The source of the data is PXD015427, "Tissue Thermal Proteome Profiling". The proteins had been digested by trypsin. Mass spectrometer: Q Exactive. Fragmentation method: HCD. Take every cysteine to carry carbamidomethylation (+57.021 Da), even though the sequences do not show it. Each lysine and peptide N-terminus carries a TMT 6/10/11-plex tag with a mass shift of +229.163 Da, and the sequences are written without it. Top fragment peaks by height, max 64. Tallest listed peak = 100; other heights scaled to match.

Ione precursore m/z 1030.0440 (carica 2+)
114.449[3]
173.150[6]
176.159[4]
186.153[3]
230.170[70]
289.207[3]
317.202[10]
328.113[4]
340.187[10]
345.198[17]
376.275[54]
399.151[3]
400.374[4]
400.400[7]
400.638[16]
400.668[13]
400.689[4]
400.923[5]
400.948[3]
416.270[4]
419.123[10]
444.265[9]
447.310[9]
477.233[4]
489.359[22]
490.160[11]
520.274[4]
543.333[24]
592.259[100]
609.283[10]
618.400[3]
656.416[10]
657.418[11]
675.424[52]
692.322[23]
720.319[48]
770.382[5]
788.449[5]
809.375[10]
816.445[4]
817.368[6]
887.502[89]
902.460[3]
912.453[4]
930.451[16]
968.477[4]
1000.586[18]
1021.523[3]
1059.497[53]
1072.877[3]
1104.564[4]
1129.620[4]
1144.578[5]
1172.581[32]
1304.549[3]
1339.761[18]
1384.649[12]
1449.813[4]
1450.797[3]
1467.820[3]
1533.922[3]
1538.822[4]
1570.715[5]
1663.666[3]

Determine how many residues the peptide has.
It has 14 residues.

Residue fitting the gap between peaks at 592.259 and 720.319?
The gap comes to 128.060. The residue that fits is glutamine (Q), residue mass 128.059.

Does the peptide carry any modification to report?
Yes, it is modified: deamidation on N10.

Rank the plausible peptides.
SCDQPLEIPN[Deamidated]GEIK [very high]

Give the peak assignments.
230.170 intact tag, 289.207 a_1, 317.202 b_1, 340.187 int(PLE), 376.275 y_1, 399.151 int(PN[Deamidated]GE), 477.233 b_2, 489.359 y_2, 592.259 b_3, 618.400 y_3, 657.418 y_4-H2O, 675.424 y_4, 692.322 a_4, 720.319 b_4, 817.368 b_5, 887.502 y_6, 902.460 a_6, 912.453 b_6-H2O, 930.451 b_6, 1000.586 y_7, 1021.523 prec-NH3++, 1059.497 b_7, 1129.620 y_8, 1144.578 a_8, 1172.581 b_8, 1339.761 y_10, 1384.649 b_10, 1449.813 y_11-H2O, 1450.797 y_11-NH3, 1467.820 y_11, 1570.715 b_12

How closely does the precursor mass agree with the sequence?
Error in ppm: +1.2 (calculated m/z 1030.0427).

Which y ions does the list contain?
y1, y2, y3, y4, y6, y7, y8, y10 and y11.